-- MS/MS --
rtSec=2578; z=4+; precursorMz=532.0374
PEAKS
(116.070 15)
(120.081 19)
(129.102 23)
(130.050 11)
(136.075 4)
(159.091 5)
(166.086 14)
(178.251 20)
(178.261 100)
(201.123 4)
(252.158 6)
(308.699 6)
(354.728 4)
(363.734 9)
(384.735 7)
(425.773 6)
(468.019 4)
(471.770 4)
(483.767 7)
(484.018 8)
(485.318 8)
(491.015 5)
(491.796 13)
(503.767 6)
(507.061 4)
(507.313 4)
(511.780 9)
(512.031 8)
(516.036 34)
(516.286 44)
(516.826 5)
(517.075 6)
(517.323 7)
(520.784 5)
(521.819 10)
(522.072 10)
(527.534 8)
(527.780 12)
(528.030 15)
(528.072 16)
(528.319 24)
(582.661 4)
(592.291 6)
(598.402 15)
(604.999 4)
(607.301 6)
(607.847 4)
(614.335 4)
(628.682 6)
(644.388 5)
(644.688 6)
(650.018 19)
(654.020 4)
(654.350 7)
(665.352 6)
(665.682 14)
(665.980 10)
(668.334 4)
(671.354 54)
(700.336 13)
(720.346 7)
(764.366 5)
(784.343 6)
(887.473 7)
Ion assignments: y1 +F = 166.086 | y5 = 784.343 | y9++ = 592.291 | y11++ +SE = 700.336 | y12++ +Q = 764.366 | y16+++ = 671.354 | y16++++ = 503.767 | b2 +IS = 201.123 | b5 +RIK = 598.402 | b6++ +Q = 363.734 | b8++ +SE = 471.770 | b9++ +L = 528.319 | b15++ = 887.473 | b16+++ +W = 654.020 | y5-CH4SO = 720.346 | y11-CH4SO++ = 668.334 | b6-H2O++ = 354.728 | parent-CH4SO++++ = 516.036 | parent-H2O++++ = 527.534 | parent-NH3++++ = 527.780 | internal SRIK = 485.318 | immonium F = 120.081 | immonium W = 159.091 | parent-CH4SO++++ 13C = 516.286 | parent-NH3++++ 13C = 528.030 | b16+++ 13C = 654.350
Hits:
1. ISRIKQSELSAKM[Oxidation]REWF (prob. 0.98)
Modified residues: oxidation on M13 | Precursor error: +2.6 ppm | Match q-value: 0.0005 | From protein: Apolipoprotein C-I (APOC1, P02654) | Neutral mass: 2124.120 Da | Order not shown by the fragments: R3-K5, S7-E8, S10-K12, M13-E15

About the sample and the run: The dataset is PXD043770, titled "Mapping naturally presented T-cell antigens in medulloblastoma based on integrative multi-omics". In terms of species, the sample is from Homo sapiens. The sample: material: brain tumor tissue; clinical group: medulloblastoma; extract: HLA class II immunoprecipitation (Tü39 and L243). Note that the peptides were measured with no protease digestion. The spectra come from Orbitrap Fusion Lumos, and fragmentation was by HCD.